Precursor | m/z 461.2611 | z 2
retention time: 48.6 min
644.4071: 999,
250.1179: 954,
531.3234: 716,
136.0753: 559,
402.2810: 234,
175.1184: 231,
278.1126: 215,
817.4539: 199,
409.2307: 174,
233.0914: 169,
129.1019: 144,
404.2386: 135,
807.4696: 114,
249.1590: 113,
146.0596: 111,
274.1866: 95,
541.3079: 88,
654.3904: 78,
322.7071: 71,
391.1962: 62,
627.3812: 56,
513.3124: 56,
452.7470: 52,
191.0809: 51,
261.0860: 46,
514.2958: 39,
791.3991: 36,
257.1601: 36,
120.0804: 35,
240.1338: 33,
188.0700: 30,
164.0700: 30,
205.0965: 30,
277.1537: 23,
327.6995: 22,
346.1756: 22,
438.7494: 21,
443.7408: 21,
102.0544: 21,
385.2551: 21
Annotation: 644.4071 is y5 | 250.1179 is a2 | 531.3234 is y4 | 136.0753 is imm. Y | 402.2810 is y3 | 175.1184 is y1 | 278.1126 is b2 | 404.2386 is y6++ | 807.4696 is y6 | 249.1590 is int. YI-CO | 274.1866 is y2 | 322.7071 is y5++ | 391.1962 is b3 | 627.3812 is y5-NH3 | 513.3124 is y4-H2O | 452.7470 is parent-NH3++ | 261.0860 is b2-NH3 | 514.2958 is y4-NH3 | 257.1601 is y2-NH3 | 277.1537 is int. YI | 102.0544 is imm. E | 385.2551 is y3-NH3
Best candidate: NYIEKVR
Assignment confidence: probable, 95%
Close rivals: n/a
Mods: none; Monoisotopic mass: 920.5080 Da; Error: -0.3 ppm; Explained intensity: 79%; Bond coverage: 6 of 6; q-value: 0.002; Termini: one end was not made by the enzyme; Residues the ladder does not order: none

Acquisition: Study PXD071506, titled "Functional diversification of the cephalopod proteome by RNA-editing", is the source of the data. Species listed for the study: Homo sapiens and Doryteuthis pealeii. The peptides result from digestion with trypsin. How were the spectra acquired? On Orbitrap Exploris 480, using HCD.